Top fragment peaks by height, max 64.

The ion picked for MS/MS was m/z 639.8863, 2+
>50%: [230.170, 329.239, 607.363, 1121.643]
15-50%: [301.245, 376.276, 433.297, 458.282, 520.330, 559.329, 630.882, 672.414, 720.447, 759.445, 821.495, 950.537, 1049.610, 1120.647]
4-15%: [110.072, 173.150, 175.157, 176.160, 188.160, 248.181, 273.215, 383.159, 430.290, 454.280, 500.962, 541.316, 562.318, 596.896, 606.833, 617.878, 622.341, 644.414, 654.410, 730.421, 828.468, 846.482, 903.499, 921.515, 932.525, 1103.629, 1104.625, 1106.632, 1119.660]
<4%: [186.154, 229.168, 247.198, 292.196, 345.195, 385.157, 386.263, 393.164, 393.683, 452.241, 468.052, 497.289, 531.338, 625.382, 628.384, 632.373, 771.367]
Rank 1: (+229.16)-VETISSGK(+229.16) 99%
Elemental formula: C50[13C]8H101N11[15N]2O18; Monoisotopic mass: 1277.7597 Da; Mass error: -1.3 ppm; Matched intensity: 64%; Bond coverage: 7 of 7; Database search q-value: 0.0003; Protein: G protein-regulated inducer of neurite outgrowth 1 (Gprin1, Q3UNH4); Residues: 194-201
Fragment annotation: 376.276 [y1], 433.297 [y2], 520.330 [y3], 607.363 [y4], 720.447 [y5], 821.495 [y6], 950.537 [y7], 329.239 [b1], 458.282 [b2], 559.329 [b3], 672.414 [b4], 759.445 [b5], 846.482 [b6], 903.499 [b7], 932.525 [y7-H2O], 541.316 [b3-H2O], 828.468 [b6-H2O], 301.245 [a1], 430.290 [a2], 531.338 [a3], 630.882 [p-H2O²⁺], 230.170 [tag ion]

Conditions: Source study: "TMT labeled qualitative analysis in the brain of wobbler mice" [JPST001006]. Taxon: Mus musculus. Conditions of this sample: material: brain; tmt mix: wobbler and wild type; fraction: 12. Proteolytic enzyme: trypsin. Spectrometer: Q Exactive.